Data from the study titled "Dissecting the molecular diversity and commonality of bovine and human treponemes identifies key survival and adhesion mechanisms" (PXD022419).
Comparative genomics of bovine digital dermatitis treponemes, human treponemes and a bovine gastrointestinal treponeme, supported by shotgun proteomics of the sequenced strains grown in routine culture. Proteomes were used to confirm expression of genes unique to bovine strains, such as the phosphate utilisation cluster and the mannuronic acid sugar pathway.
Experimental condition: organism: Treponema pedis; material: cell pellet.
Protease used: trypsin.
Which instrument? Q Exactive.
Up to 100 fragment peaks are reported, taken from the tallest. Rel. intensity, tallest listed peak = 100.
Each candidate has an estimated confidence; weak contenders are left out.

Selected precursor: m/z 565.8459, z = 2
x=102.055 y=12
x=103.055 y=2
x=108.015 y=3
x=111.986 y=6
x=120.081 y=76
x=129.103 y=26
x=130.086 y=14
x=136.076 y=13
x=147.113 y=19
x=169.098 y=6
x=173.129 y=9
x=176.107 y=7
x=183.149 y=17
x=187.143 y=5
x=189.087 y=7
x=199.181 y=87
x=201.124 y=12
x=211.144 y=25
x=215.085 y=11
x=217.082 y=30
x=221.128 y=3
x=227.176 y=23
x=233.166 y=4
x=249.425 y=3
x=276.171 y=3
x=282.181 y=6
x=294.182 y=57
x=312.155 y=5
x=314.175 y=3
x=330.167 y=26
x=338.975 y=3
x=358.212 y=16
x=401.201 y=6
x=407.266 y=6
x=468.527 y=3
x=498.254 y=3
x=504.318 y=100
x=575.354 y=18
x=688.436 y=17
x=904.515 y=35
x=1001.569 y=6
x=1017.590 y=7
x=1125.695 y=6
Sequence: ILSELAPLFK (secure, 99%)
PTMs: none
Calculated mass: 1129.6747 Da
Error: +2.3 ppm
Share of listed intensity explained: 89%
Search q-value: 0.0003
Protein match: Aldehyde oxidase and xanthine dehydrogenase (TPE_1114, S5ZTZ1)
Neutral mass: 1129.677 Da
Order not fixed by the main ion series: S3-E4
Explained peaks: immonium E 102.055, immonium F 120.081, y1-H2O+ 129.103, y1-NH3+ 130.086, y1+ 147.113, internal AP 169.098, internal LS-CO 173.129, internal PL-CO 183.149, internal SE-CO 189.087, a2+ 199.181, internal LS 201.124, internal PL 211.144, internal SE 217.082, b2+ 227.176, y2-H2O+ 276.171, internal LAP 282.181, y2+ 294.182, internal LSE-H2O 312.155, internal LSE 330.167, internal PLF 358.212, internal SELA 401.201, y3+ 407.266, y4+ 504.318, y5+ 575.354, y6+ 688.436, y8+ 904.515, y9+ 1017.590